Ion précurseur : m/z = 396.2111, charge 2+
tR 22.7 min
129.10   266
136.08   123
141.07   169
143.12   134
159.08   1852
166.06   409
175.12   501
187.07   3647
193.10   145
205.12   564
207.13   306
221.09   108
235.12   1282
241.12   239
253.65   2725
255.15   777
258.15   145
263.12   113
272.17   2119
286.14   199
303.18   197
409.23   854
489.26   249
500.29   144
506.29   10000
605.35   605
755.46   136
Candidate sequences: {"DAVPHPR": "99%"}
Modified residues: none
Molecular formula: C34H54N12O10
Calculated mass: 790.4086 Da
Mass error: -1.2 ppm
Bonds covered: 5 of 6
Precursor neutral mass: 790.408 Da
Termini: one end was not made by the enzyme
Stretches of unproven order: D1-A2
What each peak is:
129.10   266 = none
136.08   123 = none
141.07   169 = none
143.12   134 = none
159.08   1852 = a2
166.06   409 = none
175.12   501 = y1
187.07   3647 = b2
193.10   145 = none
205.12   564 = none
207.13   306 = int. PH-CO
221.09   108 = none
235.12   1282 = int. PH
241.12   239 = none
253.65   2725 = y4 2+
255.15   777 = y2-NH3
258.15   145 = a3
263.12   113 = none
272.17   2119 = y2
286.14   199 = b3
303.18   197 = y5 2+
409.23   854 = y3
489.26   249 = y4-NH3
500.29   144 = none
506.29   10000 = y4
605.35   605 = y5
755.46   136 = none

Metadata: Enzyme used for proteolysis: trypsin. Mass spectrometer Orbitrap Exploris 480, fragmentation HCD.